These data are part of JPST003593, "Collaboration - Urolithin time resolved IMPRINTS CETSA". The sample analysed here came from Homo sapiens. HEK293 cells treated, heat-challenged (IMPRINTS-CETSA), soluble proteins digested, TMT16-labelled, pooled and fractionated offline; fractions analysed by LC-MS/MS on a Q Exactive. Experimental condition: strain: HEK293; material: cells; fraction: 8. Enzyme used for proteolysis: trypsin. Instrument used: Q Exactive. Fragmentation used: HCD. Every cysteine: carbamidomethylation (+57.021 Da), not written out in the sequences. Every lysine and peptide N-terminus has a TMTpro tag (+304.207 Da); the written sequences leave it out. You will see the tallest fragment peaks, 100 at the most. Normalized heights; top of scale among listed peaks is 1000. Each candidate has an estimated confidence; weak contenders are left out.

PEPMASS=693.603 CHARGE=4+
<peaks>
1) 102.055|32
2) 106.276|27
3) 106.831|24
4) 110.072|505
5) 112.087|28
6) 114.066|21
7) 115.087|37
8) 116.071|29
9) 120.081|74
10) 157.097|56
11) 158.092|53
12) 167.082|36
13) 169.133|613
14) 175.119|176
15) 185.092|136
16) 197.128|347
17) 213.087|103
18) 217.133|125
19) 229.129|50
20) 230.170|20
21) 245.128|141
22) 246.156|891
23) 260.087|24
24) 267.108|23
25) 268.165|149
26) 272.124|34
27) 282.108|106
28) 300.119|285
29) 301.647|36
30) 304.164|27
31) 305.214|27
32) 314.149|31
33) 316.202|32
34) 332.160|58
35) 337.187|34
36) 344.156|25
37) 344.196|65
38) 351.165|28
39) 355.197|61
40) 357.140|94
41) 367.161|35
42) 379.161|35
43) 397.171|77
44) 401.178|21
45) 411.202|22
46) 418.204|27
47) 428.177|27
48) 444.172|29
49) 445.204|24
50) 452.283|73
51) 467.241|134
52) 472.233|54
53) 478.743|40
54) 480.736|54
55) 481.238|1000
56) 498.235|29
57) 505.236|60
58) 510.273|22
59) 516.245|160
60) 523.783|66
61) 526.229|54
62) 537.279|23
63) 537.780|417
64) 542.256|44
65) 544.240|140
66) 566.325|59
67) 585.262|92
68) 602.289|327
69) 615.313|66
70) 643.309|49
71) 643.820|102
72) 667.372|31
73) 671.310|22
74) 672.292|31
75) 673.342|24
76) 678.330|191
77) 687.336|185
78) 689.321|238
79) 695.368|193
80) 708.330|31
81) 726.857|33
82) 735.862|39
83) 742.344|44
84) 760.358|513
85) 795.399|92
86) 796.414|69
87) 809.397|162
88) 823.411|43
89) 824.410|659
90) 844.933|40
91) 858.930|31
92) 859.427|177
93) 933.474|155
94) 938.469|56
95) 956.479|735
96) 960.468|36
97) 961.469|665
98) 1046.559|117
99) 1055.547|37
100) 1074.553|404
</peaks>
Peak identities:
102.06  imm. E
110.07  imm. H
112.09  imm. R-NH3
120.08  imm. F
157.10  int(SP-CO)
158.09  y1-NH3
167.08  int(SP-H2O)
169.13  int(VP-CO)
175.12  y1
185.09  int(SP)
197.13  int(VP)
213.09  int(PD)
217.13  int(PF-CO)
229.13  y2-NH3
245.13  int(PF)
246.16  y2
260.09  int(SGD)
267.11  int(EH)
268.17  int(PVA)
272.12  int(SPS)
282.11  int(PDS-H2O)
300.12  int(PDS)
301.65  y6^2+
305.21  tag ion
314.15  int(SPF-H2O)
332.16  int(SPF)
344.16  y3-NH3
344.20  int(PFV)
355.20  int(PVAS)
357.14  int(PSGD)
397.17  int(PDSP)
401.18  y4-NH3
418.20  y4
428.18  int(PSGDA)
452.28  b1
472.23  b5-H2O^2+
478.74  y10^2+
481.24  b5^2+
505.24  y5
537.78  b6^2+
544.24  int(PDSPF)
566.33  b2
585.26  y6-NH3
602.29  y6
643.31  int(PDSPFV)
643.82  b8^2+
667.37  a3
671.31  y7-H2O
672.29  y7-NH3
687.34  b9^2+
689.32  y7
695.37  b3
726.86  b10-H2O^2+
735.86  b10^2+
742.34  y8-H2O
760.36  y8
796.41  a4
809.40  b11^2+
824.41  b4
858.93  b12^2+
859.43  y9
933.47  a5
938.47  y10-H2O
956.48  y10
961.47  b5
1046.56  a6
1055.55  y11
1074.55  b6
Sequence: FNEEHIPDSPFVVPVASPSGDAR
Conf.: near certain
Modified residues: only the fixed ones
Elemental formula: C118[13C]7H188N30[15N]2O39
Explained intensity: 88%
Bond coverage: 20 of 22
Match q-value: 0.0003
Taxon: Homo sapiens